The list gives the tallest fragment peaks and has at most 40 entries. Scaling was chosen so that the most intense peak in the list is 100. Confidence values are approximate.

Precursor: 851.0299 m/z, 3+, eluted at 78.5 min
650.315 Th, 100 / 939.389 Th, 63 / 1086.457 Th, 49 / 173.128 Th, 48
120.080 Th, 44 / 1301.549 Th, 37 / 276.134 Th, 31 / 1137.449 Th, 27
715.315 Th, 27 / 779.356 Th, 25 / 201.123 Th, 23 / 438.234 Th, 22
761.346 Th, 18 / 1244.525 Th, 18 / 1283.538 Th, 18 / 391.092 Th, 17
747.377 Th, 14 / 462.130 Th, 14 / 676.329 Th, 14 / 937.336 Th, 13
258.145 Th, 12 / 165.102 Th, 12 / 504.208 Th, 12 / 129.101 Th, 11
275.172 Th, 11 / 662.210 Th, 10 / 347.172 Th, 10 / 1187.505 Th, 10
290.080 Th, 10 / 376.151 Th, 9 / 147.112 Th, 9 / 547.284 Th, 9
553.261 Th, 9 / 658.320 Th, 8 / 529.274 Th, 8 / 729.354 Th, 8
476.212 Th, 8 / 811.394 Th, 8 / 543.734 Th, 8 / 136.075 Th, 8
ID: TVFQAEAC[+57.0215]DDLGGTFC[+57.0215]EPDYQK - 0.99
Mods: carbamidomethylation on C8 and carbamidomethylation on C16 | Error: -0.0 ppm | Cleavages seen: 15 of 21
Fragment matches:
ion	m/z
y1 +K	147.112
y2 +Q	275.172
y3 +Y	438.234
y4 +D	553.261
y5 +P	650.315
y6 +E	779.356
y7 +C[+57.0215]	939.389
y8 +F	1086.457
y8++	543.734
y9 +T	1187.505
y10 +G	1244.525
y11 +G	1301.549
b2 +TV	201.123
b5 +FQA	547.284
b6 +E	676.329
b10	1137.449
y1-H2O	129.101
y2-NH3	258.145
y6-H2O	761.346
y11-H2O	1283.538
b5-H2O	529.274
b6-H2O	658.320
b7-H2O	729.354
a2	173.128
int. FQ	276.134
int. C[+57.0215]E	290.080
int. FQA	347.172
int. PDY	376.151
int. C[+57.0215]DD	391.092
int. AC[+57.0215]DD	462.130
int. FQAE	476.212
int. PDYQ	504.208
immonium F	120.080
immonium Y	136.075

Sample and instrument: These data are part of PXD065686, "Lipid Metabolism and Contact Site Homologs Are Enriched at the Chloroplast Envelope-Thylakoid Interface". Organism of origin: Lathyrus oleraceus. The study asks how lipids move from the chloroplast envelope to the thylakoid membrane, testing for direct membrane contacts. Pea chloroplast membranes were split into inner envelope and thylakoid fractions and then separated on continuous sucrose gradients. Serial gradient fractions were profiled by proteomics to find proteins enriched in an intermediate-density membrane population. The sample: material: chloroplast membrane fraction; extract: sucrose gradient membrane fraction, in-gel tryptic digest. Proteins were digested with trypsin. Data were collected on Orbitrap Eclipse.